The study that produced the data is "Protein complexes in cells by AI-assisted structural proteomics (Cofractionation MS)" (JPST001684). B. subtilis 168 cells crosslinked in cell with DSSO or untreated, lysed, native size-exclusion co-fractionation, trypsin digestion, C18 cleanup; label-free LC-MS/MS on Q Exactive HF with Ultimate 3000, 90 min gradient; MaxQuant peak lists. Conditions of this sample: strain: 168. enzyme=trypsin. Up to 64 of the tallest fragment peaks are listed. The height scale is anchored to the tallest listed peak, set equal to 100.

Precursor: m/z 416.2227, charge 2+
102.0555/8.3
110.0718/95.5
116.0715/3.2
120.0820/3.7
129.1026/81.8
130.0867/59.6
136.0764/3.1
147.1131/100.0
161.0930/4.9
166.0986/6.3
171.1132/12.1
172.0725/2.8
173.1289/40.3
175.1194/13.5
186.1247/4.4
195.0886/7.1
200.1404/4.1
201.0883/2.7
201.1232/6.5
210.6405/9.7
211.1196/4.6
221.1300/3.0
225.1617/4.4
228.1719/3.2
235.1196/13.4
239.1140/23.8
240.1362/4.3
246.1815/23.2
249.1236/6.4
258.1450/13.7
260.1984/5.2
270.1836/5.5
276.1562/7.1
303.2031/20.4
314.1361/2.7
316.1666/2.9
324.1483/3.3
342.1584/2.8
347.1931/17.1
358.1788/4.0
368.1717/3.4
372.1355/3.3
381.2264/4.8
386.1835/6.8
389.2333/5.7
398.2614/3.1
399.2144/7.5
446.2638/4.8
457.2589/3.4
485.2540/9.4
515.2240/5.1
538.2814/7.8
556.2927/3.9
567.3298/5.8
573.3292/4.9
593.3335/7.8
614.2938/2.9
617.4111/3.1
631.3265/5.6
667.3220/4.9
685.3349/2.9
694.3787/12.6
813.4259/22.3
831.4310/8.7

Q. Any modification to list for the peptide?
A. None.

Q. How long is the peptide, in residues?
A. It contains 7 residues.

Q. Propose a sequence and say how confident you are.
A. HTFVAEK, 99%

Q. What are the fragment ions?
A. {"102.06": "immonium E", "110.07": "immonium H", "120.08": "immonium F", "129.10": "y1-H2O", "130.09": "y1-NH3", "147.11": "y1", "171.11": "int VA", "201.09": "int AE", "211.12": "a2", "221.13": "int TF-CO", "239.11": "b2", "249.12": "int TF", "258.15": "y2-H2O", "276.16": "y2", "347.19": "y3", "368.17": "b3-H2O", "386.18": "b3", "446.26": "y4", "457.26": "a4", "485.25": "b4", "538.28": "b5-H2O", "556.29": "b5", "593.33": "y5", "667.32": "b6-H2O", "685.33": "b6", "694.38": "y6"}

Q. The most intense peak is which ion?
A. It is y1 at m/z 147.1131: the last residue (K), charge 1+.

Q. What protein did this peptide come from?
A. HTH-type transcriptional repressor GbsR (gbsR, P71015), residues 87 to 93.

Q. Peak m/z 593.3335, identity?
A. m/z 593.3335 corresponds to y5, i.e. the last 5 residues (FVAEK), charge 1+.